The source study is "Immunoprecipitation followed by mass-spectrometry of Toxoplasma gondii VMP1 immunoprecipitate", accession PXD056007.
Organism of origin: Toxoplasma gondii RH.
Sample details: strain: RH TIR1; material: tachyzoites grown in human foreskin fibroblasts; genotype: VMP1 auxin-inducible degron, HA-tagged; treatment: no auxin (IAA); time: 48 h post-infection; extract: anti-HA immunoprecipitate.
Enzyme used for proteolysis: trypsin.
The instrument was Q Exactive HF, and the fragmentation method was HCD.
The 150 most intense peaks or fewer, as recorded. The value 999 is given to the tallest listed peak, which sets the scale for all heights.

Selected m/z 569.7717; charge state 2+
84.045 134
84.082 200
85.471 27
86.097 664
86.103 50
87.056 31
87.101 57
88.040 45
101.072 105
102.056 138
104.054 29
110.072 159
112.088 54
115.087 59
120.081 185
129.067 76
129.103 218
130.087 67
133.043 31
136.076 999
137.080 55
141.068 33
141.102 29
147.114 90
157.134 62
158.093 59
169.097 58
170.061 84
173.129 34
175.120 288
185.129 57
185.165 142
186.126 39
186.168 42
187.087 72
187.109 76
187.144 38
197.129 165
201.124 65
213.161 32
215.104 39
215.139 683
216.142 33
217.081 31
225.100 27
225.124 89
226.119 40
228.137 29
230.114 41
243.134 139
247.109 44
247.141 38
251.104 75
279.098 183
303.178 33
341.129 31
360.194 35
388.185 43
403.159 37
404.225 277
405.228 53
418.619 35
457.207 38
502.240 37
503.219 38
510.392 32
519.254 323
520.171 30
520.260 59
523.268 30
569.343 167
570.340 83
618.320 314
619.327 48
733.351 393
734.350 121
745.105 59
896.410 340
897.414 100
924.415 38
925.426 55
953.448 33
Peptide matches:
- ELYDVDTQR - 99%
Formula: C48H75N13O19
Precursor mass error: -1.2 ppm
Share of listed intensity explained: 66%
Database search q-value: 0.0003
From protein: Ribosomal protein RPL23A (BN1205_035880, A0A125YU31)
Residues: 126-134
Taxon: Toxoplasma gondii
Residues the ladder does not order: E1-L2
Marked peaks: 175.120 = y(1) | 303.178 = y(2) | 404.225 = y(3) | 519.254 = y(4) | 618.320 = y(5) | 733.351 = y(6) | 896.410 = y(7) | 243.134 = b(2) | 158.093 = y(1)-NH3 | 225.124 = b(2)-H2O | 388.185 = b(3)-H2O | 503.219 = b(4)-H2O | 102.056 = a(1) | 215.139 = a(2) | 187.109 = int(DV-CO) | 215.104 = int(DV) | 217.081 = int(DT) | 230.114 = int(TQ) | 251.104 = int(YD-CO) | 279.098 = int(YD) | 84.045 = immonium E-H2O | 86.097 = immonium L/I | 88.040 = immonium D | 101.072 = immonium Q | 112.088 = immonium R-NH3 | 136.076 = immonium Y | 87.101 = immonium L/I iso1 | 137.080 = immonium Y iso1 | 216.142 = a(2) iso1 | 405.228 = y(3) iso1 | 520.260 = y(4) iso1 | 619.327 = y(5) iso1 | 734.350 = y(6) iso1 | 897.414 = y(7) iso1